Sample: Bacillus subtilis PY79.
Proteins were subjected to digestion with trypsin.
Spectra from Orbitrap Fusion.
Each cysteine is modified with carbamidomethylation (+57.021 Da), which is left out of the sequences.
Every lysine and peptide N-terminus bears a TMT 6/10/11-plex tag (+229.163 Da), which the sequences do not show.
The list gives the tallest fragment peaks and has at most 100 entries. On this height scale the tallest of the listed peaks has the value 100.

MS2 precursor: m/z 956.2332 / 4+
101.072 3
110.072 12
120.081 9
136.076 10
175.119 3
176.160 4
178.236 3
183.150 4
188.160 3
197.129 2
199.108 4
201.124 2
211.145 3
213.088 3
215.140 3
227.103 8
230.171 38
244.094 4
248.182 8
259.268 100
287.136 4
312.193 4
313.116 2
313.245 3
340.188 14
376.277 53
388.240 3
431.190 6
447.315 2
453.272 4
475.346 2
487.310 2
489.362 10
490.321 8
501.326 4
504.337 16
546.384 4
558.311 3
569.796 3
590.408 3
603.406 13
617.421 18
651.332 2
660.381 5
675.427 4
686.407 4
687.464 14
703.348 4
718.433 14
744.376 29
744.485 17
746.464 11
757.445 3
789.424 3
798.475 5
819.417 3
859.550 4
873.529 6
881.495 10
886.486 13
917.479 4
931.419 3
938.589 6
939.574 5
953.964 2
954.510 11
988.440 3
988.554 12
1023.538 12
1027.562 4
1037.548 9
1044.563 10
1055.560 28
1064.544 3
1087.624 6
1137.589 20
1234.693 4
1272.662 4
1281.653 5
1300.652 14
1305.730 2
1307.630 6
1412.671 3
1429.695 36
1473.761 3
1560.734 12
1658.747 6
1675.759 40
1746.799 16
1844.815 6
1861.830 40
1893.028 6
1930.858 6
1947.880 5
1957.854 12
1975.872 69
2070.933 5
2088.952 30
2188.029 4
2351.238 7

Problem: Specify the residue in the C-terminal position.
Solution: It is lysine (K).

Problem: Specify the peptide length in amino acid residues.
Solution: 31 residues in total.

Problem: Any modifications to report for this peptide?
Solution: Yes. Modification(s): oxidation on M12.

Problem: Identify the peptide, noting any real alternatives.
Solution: SAIANAEHNYEM(+15.99)DANNLVVSQAFVDEGPTLK
Match confidence: secure

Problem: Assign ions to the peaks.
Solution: 101.072 (Q immonium) | 110.072 (H immonium) | 120.081 (F immonium) | 136.076 (Y immonium) | 230.171 (whole tag) | 287.136 (SQA internal) | 312.193 (PTL internal) | 376.277 (y1) | 388.240 (b2) | 489.362 (y2) | 501.326 (b3) | 590.408 (y3) | 686.407 (b5) | 687.464 (y4) | 744.485 (y5) | 757.445 (b6) | 873.529 (y6) | 886.486 (b7) | 988.554 (y7) | 1023.538 (b8) | 1087.624 (y8) | 1137.589 (b9) | 1234.693 (y9) | 1272.662 (a10) | 1300.652 (b10) | 1305.730 (y10) | 1412.671 (b11-17) | 1429.695 (b11)